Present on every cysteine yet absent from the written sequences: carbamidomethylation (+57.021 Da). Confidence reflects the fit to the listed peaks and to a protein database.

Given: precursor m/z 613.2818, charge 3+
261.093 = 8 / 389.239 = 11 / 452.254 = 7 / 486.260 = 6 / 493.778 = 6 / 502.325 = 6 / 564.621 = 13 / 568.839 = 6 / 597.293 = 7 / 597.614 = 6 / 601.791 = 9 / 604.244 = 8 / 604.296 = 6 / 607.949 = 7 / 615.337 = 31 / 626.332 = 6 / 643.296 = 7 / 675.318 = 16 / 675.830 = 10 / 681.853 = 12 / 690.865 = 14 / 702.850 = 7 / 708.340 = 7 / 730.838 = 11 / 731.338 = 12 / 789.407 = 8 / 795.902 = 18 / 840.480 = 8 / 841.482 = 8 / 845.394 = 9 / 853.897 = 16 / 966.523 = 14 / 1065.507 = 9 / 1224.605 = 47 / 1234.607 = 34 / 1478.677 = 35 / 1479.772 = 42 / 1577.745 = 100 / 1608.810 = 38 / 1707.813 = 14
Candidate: MEVEDGLGS[Phospho]PKPEEIK (near certain)
Elemental formula: C75H125N18O31PS
Monoisotopic mass: 1836.8216 Da
Precursor mass error: +1.0 ppm
Matched intensity: 61%
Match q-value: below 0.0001
Protein match: Mediator of RNA polymerase II transcription subunit 13-like (MED13L, Q71F56)
Protein positions: 915-930
Residues the ladder does not order: G6-S9, P10-K11, P12-E13, E14-K16
Annotation:
261.093 = 8 [b2] / 389.239 = 11 [y3] / 452.254 = 7 [unknown] / 486.260 = 6 [unknown] / 493.778 = 6 [unknown] / 502.325 = 6 [unknown] / 564.621 = 13 [unknown] / 568.839 = 6 [unknown] / 597.293 = 7 [unknown] / 597.614 = 6 [unknown] / 601.791 = 9 [unknown] / 604.244 = 8 [unknown] / 604.296 = 6 [unknown] / 607.949 = 7 [unknown] / 615.337 = 31 [y5] / 626.332 = 6 [y12-H3PO4++] / 643.296 = 7 [unknown] / 675.318 = 16 [y12++] / 675.830 = 10 [unknown] / 681.853 = 12 [unknown] / 690.865 = 14 [unknown] / 702.850 = 7 [unknown] / 708.340 = 7 [unknown] / 730.838 = 11 [y13-H2O++] / 731.338 = 12 [y13-H2O++ M+1] / 789.407 = 8 [unknown] / 795.902 = 18 [unknown] / 840.480 = 8 [y7] / 841.482 = 8 [y7 M+1] / 845.394 = 9 [unknown] / 853.897 = 16 [y15++] / 966.523 = 14 [y9-H3PO4] / 1065.507 = 9 [unknown] / 1224.605 = 47 [unknown] / 1234.607 = 34 [y11] / 1478.677 = 35 [y13] / 1479.772 = 42 [y14-H3PO4] / 1577.745 = 100 [y14] / 1608.810 = 38 [y15-H3PO4] / 1707.813 = 14 [unknown]

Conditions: The sample is from Homo sapiens. enzyme=trypsin.